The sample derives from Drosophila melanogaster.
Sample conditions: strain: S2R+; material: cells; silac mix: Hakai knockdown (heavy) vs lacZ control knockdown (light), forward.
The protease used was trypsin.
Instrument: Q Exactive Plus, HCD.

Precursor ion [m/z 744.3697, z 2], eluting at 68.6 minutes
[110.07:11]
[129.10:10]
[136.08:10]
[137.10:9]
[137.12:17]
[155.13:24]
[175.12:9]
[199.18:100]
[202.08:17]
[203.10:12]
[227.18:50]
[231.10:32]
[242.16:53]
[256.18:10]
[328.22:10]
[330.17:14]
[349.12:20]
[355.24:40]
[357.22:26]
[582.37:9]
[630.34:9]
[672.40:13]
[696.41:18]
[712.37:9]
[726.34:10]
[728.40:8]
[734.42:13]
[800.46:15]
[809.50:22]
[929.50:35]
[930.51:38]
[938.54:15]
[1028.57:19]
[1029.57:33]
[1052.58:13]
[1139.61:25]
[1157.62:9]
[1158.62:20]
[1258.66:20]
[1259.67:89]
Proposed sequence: SGGM[Oxidation]SNELNNIISK[Label:13C(6)15N(2)] [secure, 99%]
Monoisotopic mass: 1486.7177 Da
Precursor mass error: +4.8 ppm
Matched intensity: 31%
Precursor neutral mass: 1486.725 Da
Explained peaks:
155.13,y(1)
242.16,y(2)
355.24,y(3)
582.37,y(5)
696.41,y(6)
809.50,y(7)
938.54,y(8)
1052.58,y(9)
1139.61,y(10)
202.08,b(3)
349.12,b(4)
137.12,y(1)-H2O
712.37,parent-CH4SO++